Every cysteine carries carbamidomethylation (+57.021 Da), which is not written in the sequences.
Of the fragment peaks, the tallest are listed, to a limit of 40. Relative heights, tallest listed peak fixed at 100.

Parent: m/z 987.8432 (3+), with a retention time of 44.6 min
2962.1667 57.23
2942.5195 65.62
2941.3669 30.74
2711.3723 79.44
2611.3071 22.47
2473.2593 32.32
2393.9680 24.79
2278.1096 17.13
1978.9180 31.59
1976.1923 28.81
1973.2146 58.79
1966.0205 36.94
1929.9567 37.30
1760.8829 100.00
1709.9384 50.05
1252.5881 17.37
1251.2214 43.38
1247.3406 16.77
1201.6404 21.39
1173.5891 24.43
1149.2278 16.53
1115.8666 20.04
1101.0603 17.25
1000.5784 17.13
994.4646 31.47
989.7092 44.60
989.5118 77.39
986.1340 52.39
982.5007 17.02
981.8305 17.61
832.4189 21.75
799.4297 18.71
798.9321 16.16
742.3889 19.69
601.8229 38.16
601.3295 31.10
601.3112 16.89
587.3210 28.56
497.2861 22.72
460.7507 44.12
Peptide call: HITHKDDLAGIPNAILEQYAEEAKER
Confidence: probable
Elemental formula: C129H205N37O43
Calculated monoisotopic mass: 2960.4992 Da
Precursor mass error: +2.9 ppm
Backbone bonds with an ion: 8 of 25
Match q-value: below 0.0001
From protein: oligopeptidase A (D1632_06340, A0A3M7LB48)
Position in protein: 183-208
Species: Chryseobacterium nematophagum
Measured neutral mass: 2960.508 Da
Order taken from the database: H1-I2, T3-H4, K5-I11, P12-A14, E17-Y19, E21-R26
Ion assignments:
1760.88	y15
2711.37	y24
1709.94	b16
2473.26	y22
832.42	y7
1201.64	b11
742.39	b14^2
799.43	b15^2 isotope
981.83	p-18^3
1252.59	y10
1101.06	b20^2
798.93	b15^2

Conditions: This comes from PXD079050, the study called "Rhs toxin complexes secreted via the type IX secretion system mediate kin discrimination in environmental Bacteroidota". Sampled organism(s): Chryseobacterium nematophagum. Conditions of this sample: material: culture supernatant (secreted proteins); time: overnight culture; extract: TCA precipitation. Proteins were proteolysed with trypsin. Measured on timsTOF HT.